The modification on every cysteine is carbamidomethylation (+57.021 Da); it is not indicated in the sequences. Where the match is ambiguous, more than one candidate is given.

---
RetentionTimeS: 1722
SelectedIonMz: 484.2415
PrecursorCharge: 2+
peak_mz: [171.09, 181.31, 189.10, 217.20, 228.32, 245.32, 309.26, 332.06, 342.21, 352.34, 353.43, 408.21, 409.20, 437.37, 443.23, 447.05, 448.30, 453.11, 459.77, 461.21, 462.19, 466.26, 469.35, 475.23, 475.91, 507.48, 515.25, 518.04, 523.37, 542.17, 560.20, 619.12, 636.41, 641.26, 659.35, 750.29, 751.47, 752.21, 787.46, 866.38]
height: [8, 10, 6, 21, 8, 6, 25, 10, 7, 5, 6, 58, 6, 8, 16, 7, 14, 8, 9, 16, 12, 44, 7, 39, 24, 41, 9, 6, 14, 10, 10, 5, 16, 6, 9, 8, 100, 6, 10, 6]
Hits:
  TDDEVVQR[Label:13C(6)] (near certain)
Calculated mass: 966.4714 Da
Precursor error: -3.0 ppm
Intensity explained: 65%
Taxon: Mus musculus
Observed mass: 966.468 Da
Assigned peaks: 181.31 = y1; 309.26 = y2; 408.21 = y3; 507.48 = y4; 636.41 = y5; 751.47 = y6; 866.38 = y7; 217.20 = b2; 332.06 = b3; 461.21 = b4; 560.20 = b5; 659.35 = b6; 787.46 = b7; 443.23 = b4-H2O; 542.17 = b5-H2O; 641.26 = b6-H2O; 189.10 = a2; 475.23 = precursor-H2O 2+; 409.20 = y3 iso1

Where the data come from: Sample origin: Mus musculus. Sample conditions: strain: TtT/GF; material: cultured cells; silac mix: vehicle (light) and TGFβ (heavy); fraction: fraction 1. Digestion protease: trypsin. Spectra were acquired on LTQ Orbitrap. Low-resolution MS/MS; allow 0.5 m/z on fragment masses.